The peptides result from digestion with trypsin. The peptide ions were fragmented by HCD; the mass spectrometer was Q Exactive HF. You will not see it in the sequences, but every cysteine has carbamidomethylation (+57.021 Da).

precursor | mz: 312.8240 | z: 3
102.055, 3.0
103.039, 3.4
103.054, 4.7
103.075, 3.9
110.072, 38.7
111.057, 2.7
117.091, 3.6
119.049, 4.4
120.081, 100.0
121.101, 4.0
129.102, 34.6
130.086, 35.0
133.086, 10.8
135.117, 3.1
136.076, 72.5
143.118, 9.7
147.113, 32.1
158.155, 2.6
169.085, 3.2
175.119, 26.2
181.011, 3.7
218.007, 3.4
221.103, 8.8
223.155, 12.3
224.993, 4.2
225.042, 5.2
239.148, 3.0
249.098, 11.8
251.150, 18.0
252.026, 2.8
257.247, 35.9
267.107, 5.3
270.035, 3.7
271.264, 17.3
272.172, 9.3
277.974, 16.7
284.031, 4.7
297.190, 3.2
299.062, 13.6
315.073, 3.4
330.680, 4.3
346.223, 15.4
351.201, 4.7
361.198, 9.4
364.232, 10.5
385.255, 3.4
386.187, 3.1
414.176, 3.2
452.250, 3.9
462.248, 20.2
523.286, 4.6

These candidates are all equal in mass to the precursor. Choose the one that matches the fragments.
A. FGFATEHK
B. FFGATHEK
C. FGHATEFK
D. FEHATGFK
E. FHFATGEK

Choice D, FEHATGFK. Counting the matched b and y ions gives 1 for A, 1 for B, 1 for C, 6 for D and 1 for E.

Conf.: 98%
Identified fragments:
imm. E: 102.055
imm. H: 110.072
imm. F: 120.081
y1-H2O: 129.102
y1-NH3: 130.086
y1: 147.113
y6++: 330.680
y3: 351.201
b3: 414.176
y4: 452.250
y5: 523.286